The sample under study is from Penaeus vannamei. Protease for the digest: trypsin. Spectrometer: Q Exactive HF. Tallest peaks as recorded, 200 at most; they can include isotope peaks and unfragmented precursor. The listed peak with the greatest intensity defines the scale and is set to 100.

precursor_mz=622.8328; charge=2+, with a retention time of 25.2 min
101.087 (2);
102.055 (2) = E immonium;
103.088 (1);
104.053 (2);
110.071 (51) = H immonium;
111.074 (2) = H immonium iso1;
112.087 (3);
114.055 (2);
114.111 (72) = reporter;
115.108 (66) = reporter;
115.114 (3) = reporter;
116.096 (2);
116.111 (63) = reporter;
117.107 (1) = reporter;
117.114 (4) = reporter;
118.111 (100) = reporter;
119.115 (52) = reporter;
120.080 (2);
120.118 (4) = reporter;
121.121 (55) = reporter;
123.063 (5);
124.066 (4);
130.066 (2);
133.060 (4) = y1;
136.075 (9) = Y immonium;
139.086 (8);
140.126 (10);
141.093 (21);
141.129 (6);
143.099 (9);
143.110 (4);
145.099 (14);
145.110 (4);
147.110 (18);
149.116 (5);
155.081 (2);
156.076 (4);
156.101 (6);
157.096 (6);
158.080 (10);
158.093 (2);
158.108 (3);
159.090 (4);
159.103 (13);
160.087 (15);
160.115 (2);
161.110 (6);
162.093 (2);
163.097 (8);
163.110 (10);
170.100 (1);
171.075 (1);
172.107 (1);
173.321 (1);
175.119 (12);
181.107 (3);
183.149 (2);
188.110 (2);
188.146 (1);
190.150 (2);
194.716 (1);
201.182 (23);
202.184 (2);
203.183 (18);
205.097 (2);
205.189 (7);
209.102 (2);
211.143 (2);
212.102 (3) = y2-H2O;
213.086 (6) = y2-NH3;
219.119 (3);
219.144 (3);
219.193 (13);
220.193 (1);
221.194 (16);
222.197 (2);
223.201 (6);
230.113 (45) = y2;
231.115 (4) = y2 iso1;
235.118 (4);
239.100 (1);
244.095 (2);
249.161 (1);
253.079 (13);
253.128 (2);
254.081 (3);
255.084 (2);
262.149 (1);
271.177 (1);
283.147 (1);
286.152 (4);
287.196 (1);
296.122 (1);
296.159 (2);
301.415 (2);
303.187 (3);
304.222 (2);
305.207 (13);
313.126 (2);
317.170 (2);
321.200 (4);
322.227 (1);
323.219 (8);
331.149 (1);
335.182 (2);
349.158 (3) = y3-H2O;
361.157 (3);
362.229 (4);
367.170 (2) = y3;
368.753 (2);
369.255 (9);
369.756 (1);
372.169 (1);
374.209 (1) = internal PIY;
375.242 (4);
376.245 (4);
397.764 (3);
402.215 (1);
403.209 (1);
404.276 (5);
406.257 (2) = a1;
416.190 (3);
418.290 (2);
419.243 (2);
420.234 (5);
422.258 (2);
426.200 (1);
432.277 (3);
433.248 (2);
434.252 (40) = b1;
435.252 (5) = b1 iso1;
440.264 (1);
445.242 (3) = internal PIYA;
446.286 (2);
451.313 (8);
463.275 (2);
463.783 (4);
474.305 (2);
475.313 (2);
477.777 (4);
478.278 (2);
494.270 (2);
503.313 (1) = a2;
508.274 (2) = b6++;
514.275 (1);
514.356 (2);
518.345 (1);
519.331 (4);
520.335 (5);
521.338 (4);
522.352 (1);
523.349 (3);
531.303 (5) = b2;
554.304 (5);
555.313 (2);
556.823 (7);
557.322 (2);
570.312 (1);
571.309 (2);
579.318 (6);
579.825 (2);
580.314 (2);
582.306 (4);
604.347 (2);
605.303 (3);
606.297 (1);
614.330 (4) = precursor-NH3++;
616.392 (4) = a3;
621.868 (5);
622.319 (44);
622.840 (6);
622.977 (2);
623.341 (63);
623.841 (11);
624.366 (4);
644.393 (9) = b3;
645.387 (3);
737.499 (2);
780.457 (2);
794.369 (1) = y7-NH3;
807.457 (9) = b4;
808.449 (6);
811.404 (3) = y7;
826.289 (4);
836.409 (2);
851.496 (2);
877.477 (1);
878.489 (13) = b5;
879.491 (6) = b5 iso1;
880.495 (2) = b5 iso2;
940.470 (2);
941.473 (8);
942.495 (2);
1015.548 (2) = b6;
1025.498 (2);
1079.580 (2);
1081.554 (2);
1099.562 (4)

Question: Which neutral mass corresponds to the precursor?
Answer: Take the m/z, subtract 1.00728, multiply what remains by 2, and you get 1243.651 Da.

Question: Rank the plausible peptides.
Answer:
- [iTRAQ8plex]-EPIYAHPN	confident, 99%

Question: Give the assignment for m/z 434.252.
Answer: Assignment for m/z 434.252: b1, i.e. the first residue (E), charge 1+.

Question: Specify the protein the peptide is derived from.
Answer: Uncharacterized protein (C7M84_007777, A0A3R7P2P3), residues 244 to 251.